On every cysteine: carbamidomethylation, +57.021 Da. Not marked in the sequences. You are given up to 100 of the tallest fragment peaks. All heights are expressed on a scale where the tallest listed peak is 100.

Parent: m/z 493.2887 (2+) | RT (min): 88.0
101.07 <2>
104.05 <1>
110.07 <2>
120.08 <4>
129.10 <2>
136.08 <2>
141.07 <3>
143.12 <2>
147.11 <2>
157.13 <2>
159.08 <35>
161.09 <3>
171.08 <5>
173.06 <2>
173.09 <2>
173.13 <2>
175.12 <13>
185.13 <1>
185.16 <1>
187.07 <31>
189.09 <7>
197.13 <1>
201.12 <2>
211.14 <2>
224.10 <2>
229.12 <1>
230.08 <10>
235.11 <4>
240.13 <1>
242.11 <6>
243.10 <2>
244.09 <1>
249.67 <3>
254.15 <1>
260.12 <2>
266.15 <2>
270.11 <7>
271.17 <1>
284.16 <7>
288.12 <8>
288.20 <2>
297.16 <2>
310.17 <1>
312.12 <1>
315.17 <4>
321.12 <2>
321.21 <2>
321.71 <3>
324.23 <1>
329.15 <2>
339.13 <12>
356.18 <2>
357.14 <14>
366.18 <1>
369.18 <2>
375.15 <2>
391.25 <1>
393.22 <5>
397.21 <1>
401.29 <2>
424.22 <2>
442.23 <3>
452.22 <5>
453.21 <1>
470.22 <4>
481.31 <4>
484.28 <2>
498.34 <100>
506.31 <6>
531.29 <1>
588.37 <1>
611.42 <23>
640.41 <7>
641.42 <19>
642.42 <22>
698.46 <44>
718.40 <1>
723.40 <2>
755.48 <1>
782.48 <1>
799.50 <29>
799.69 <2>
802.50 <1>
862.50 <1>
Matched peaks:
175.12 y(1) +R
288.20 y(2) +I
401.29 y(3) +L
498.34 y(4) +P
249.67 y(4)++
611.42 y(5) +L
698.46 y(6) +S
799.50 y(7) +T
187.07 b(2) +DA
288.12 b(3) +T
375.15 b(4) +S
271.17 y(2)-NH3
481.31 y(4)-NH3
782.48 y(7)-NH3
391.25 y(7)-H2O++
270.11 b(3)-H2O
357.14 b(4)-H2O
470.22 b(5)-H2O
159.08 a(2)
260.12 a(3)
484.28 precursor-H2O++
161.09 internal-TS-CO
171.08 internal-TS-H2O
173.09 internal-AT
173.13 internal-SL-CO
189.09 internal-TS
201.12 internal-SL
211.14 internal-LP
324.23 internal-LPL
Peptide call: DATSLPLIR
Reliability: 0.99
Mods: none | Elemental formula: C43H76N12O14 | Backbone bonds with an ion: 7 of 8 | Observed mass: 984.563 Da

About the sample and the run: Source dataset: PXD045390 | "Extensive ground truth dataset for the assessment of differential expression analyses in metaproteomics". The peptides result from digestion with trypsin. Fragmentation: HCD; instrument: Orbitrap Exploris 480.